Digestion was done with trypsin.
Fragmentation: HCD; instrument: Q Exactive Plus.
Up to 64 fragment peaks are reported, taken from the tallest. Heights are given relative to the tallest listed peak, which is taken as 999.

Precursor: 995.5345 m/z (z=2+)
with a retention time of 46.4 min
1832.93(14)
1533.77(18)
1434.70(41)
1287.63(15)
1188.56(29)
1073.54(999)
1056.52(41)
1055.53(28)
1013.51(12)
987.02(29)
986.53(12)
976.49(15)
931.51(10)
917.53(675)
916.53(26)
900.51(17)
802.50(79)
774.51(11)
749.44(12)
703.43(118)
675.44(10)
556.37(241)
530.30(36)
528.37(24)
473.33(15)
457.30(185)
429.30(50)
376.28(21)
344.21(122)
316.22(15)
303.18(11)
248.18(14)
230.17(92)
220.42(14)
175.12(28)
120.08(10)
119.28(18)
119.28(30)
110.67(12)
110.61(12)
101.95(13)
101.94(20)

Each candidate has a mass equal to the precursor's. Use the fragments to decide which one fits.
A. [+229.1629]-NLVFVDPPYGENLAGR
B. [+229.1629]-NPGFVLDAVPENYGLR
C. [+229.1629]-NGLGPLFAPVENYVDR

A, [+229.1629]-NLVFVDPPYGENLAGR.

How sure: almost certain, 99%
Assignments: immonium F = 120.08; y1 = 175.12; whole tag = 230.17; y3 = 303.18; a1 = 316.22; b1 = 344.21; a2 = 429.30; b2 = 457.30; a3 = 528.37; y5 = 530.30; b3 = 556.37; a4 = 675.44; b4 = 703.43; a5 = 774.51; b5 = 802.50; b6-NH3 = 900.51; b6 = 917.53; y9 = 976.49; precursor-H2O^2 = 986.53; precursor-NH3^2 = 987.02; y10-H2O = 1055.53; y10-NH3 = 1056.52; y10 = 1073.54; y11 = 1188.56; y12 = 1287.63; y13 = 1434.70; y14 = 1533.77